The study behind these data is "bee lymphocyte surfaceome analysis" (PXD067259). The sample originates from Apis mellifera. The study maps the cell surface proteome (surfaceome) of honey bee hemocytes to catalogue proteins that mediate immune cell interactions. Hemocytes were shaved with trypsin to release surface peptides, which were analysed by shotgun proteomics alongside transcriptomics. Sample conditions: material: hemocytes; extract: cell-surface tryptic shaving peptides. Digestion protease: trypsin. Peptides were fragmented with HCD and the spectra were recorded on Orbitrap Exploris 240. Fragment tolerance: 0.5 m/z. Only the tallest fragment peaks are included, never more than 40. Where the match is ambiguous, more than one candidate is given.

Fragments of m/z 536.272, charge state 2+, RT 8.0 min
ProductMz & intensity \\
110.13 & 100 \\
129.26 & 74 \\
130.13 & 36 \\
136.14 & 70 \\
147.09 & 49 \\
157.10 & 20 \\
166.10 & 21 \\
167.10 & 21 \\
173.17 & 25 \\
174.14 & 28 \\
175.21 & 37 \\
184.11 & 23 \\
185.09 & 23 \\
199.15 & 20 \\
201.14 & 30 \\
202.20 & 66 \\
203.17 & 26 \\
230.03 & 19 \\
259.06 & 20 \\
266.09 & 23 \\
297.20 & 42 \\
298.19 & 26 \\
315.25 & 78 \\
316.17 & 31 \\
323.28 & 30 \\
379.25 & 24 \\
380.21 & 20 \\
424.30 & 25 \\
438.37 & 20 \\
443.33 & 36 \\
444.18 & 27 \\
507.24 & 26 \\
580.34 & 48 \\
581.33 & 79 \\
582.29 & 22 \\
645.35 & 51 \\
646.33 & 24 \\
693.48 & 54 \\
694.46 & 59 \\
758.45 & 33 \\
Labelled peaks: 175.21 = y1 | 379.25 = y3 | 507.24 = y4 | 202.20 = b2 | 315.25 = b3 | 693.48 = b6 | 157.10 = y1-H2O | 184.11 = b2-H2O | 185.09 = b2-NH3 | 297.20 = b3-H2O | 174.14 = a2 | 110.13 = Imm-H
Proposed peptide: NSIIHQGM(+15.99)R [almost certain]
Modifications: oxidation on M8
Explained intensity: 35%
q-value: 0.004
Protein: Sodium/potassium-transporting ATPase subunit alpha (LOC411083, A0A7M7IHQ2)
Organism: Apis mellifera
Measured neutral mass: 1070.529 Da
Order taken from the database: N1-S2, I4-H5, G7-M8